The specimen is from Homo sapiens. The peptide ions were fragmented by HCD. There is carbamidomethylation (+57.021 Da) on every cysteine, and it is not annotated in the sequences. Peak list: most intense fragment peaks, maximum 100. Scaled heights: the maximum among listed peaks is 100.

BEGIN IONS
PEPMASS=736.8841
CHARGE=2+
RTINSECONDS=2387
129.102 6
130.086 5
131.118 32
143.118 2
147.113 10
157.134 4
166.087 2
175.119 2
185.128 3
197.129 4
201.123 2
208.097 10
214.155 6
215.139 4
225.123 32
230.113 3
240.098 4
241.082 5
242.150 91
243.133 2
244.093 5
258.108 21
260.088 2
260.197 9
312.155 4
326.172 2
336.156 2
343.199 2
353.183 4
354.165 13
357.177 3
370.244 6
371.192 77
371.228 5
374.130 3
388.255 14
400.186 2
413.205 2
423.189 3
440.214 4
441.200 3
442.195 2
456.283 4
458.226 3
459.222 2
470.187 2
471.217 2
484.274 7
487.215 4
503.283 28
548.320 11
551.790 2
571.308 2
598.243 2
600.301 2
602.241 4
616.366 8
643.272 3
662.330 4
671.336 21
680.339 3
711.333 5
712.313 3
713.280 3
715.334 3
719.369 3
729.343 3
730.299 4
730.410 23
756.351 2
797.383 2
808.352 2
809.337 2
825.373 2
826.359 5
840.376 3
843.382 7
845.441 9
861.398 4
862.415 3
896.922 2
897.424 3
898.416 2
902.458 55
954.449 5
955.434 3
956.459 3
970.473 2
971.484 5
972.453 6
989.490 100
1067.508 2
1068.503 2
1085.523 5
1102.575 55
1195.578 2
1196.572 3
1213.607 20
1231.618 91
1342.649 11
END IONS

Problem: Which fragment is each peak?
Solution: 147.113 y1 +K; 260.197 y2 +I; 388.255 y3 +Q; 503.283 y4 +D; 616.366 y5 +I; 730.410 y6 +N; 845.441 y7 +D; 902.458 y8 +G; 989.490 y9 +S; 1102.575 y10 +L; 551.790 y10^2+; 1231.618 y11 +E; 680.339 y12^2+ +Q; 242.150 b2 +IQ; 371.192 b3 +E; 484.274 b4 +L; 571.308 b5 +S; 129.102 y1-H2O; 130.086 y1-NH3; 370.244 y3-H2O; 371.228 y3-NH3; 971.484 y9-H2O; 1213.607 y11-H2O; 1342.649 y12-NH3; 671.336 y12-H2O^2+; 225.123 b2-NH3; 353.183 b3-H2O; 354.165 b3-NH3; 840.376 b8-NH3; 1067.508 b10-H2O; 214.155 a2; 343.199 a3; 456.283 a4; 201.123 internal-LS; 215.139 internal-EL-CO; 230.113 internal-QE-CO; 240.098 internal-QE-H2O; 243.133 internal-EL; 244.093 internal-DQ; 258.108 internal-QE; 260.088 internal-SGD; 357.177 internal-IDQ; 374.130 internal-SGDN; 400.186 internal-GDNI; 458.226 internal-QELS; 471.217 internal-NIDQ; 1068.503 b10-H2O isotope

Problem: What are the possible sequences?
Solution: IQELSGDNIDQIK (confidence 99%)

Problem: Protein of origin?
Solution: Uroporphyrinogen-III synthase (Mgu, P10746), residues 208 to 220.